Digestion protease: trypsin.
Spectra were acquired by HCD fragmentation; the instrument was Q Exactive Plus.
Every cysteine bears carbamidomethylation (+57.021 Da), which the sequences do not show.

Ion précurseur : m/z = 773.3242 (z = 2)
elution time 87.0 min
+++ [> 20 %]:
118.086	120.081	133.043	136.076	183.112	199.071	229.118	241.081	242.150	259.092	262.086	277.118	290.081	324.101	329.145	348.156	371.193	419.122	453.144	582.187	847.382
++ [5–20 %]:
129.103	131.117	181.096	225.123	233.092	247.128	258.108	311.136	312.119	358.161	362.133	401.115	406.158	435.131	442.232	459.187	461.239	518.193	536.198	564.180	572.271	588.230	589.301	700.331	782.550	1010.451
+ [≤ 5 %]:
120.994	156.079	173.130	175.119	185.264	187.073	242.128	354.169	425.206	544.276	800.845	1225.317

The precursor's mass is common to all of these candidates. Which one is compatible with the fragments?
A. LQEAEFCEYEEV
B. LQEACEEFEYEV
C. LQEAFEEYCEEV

C

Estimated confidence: confident, 99%
Identified fragments: y1 118.086, Imm-F 120.081, Imm-C(cam) 133.043, Imm-Y 136.076, b2-NH3 225.123, y2-H2O 229.118, EE-H2O internal 241.081, b2 242.150, y2 247.128, QE internal 258.108, EE internal 259.092, CE-CO internal 262.086, FE internal 277.118, CE internal 290.081, QEA-H2O internal 311.136, YC internal 324.101, QEA internal 329.145, EAF internal 348.156, b3-NH3 354.169, y3-H2O 358.161, b3 371.193, CEE-H2O internal 401.115, FEE internal 406.158, CEE internal 419.122, b4-NH3 425.206, EYC-H2O internal 435.131, b4 442.232, EYC internal 453.144, y4-H2O 518.193, y4 536.198, b5-NH3 572.271, EEYC internal 582.187, b5 589.301, b6-H2O 700.331, b7 847.382, b8 1010.451